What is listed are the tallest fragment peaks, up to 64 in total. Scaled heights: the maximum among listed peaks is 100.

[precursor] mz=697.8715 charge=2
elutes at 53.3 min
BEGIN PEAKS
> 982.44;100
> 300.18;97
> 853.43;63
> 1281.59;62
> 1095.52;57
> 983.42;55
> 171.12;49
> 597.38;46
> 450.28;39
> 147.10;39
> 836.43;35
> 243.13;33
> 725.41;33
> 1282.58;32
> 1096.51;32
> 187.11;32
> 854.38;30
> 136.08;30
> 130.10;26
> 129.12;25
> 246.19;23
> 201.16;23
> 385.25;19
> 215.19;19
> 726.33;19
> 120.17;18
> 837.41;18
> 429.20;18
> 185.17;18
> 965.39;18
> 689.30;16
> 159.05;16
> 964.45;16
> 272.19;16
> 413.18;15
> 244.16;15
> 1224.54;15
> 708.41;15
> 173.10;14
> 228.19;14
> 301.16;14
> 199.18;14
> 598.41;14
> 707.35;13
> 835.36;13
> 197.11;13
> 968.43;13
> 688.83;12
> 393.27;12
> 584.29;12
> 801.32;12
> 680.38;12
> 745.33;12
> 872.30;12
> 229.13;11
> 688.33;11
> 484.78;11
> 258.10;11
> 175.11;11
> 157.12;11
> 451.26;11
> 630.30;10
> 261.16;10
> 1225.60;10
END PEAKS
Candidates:
1. IGELEQQFGFVK, 99%
Mods: none | Monoisotopic mass: 1393.7242 Da | Error: +3.1 ppm | Bonds covered: 11 of 11 | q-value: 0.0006
Annotation: 120.17 [Imm-F]; 129.12 [y1-H2O]; 130.10 [y1-NH3]; 147.10 [y1]; 171.12 [b2]; 228.19 [y2-H2O]; 246.19 [y2]; 272.19 [a3]; 300.18 [b3]; 385.25 [a4]; 393.27 [y3]; 413.18 [b4]; 450.28 [y4]; 451.26 [y4 M+1]; 597.38 [y5]; 598.41 [y5 M+1]; 688.83 [prec-H2O 2+]; 707.35 [y6-H2O]; 708.41 [y6-NH3]; 725.41 [y6]; 726.33 [y6 M+1]; 836.43 [y7-NH3]; 837.41 [y7-NH3 M+1]; 853.43 [y7]; 854.38 [y7 M+1]; 964.45 [y8-H2O]; 982.44 [y8]; 983.42 [y8 M+1]; 1095.52 [y9]; 1096.51 [y9 M+1]; 1224.54 [y10]; 1225.60 [y10 M+1]; 1281.59 [y11]; 1282.58 [y11 M+1]

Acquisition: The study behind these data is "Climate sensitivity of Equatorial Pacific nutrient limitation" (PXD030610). Sample conditions: organism: marine plankton community; material: filtered near-surface seawater particles. Enzyme used for proteolysis: trypsin. Instrument of acquisition: Orbitrap Fusion. Fragment tolerance: 0.5 m/z.